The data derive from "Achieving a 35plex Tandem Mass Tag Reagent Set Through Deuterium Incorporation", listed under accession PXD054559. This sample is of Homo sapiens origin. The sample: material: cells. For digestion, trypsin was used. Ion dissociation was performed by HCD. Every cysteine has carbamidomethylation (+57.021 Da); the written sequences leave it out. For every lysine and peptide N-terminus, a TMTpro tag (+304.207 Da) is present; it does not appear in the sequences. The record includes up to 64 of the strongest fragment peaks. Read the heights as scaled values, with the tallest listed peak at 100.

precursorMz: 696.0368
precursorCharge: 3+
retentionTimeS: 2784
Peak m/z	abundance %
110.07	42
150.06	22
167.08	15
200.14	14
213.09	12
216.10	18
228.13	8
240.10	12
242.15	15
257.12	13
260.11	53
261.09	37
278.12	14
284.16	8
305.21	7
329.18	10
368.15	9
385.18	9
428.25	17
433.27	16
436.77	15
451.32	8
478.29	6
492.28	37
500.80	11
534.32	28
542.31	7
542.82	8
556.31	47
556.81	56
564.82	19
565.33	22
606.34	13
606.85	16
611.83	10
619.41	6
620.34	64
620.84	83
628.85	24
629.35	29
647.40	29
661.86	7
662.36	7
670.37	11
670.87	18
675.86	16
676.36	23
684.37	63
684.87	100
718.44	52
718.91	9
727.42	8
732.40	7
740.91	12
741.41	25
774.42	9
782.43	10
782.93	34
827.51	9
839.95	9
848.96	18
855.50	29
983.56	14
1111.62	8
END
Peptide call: QTIAHQQQQLTNLQM
Confidence: confident
Other contenders: -
Modified residues: only the fixed ones
Elemental formula: C82[13C]7H149N25[15N]2O28S
Theoretical neutral mass: 2085.0962 Da
Mass error: -3.6 ppm
Bond coverage: 12 of 14
From protein: Poly(U)-binding-splicing factor PUF60 (PUF60, Q9UHX1)
Taxon: Homo sapiens
Measured neutral mass: 2085.089 Da
Residues whose order the peaks leave open: T11-L13
Annotation: y_1 at 150.06, y_2 at 278.12, b_1 at 433.27, b_2 at 534.32, b_3 at 647.40, b_4 at 718.44, b_5 at 855.50, b_5++ at 428.25, b_6 at 983.56, b_6++ at 492.28, b_7 at 1111.62, b_7++ at 556.31, b_8++ at 620.34, b_9++ at 684.37, b_10++ at 740.91, y_2-H2O at 260.11, y_2-NH3 at 261.09, b_8-NH3++ at 611.83, b_9-NH3++ at 675.86, b_10-NH3++ at 732.40, b_11-H2O++ at 782.43, b_12-NH3++ at 839.95, a_3 at 619.41, a_5 at 827.51, int(NL-CO) at 200.14, int(TN) at 216.10, int(NL) at 228.13, int(QL) at 242.15, int(QQ) at 257.12, int(LTN) at 329.18, int(QQQ) at 385.18, immonium H at 110.07, whole tag at 305.21, b_7++ M+1 at 556.81, b_8++ M+1 at 620.84, b_9-NH3++ M+1 at 676.36, b_9++ M+1 at 684.87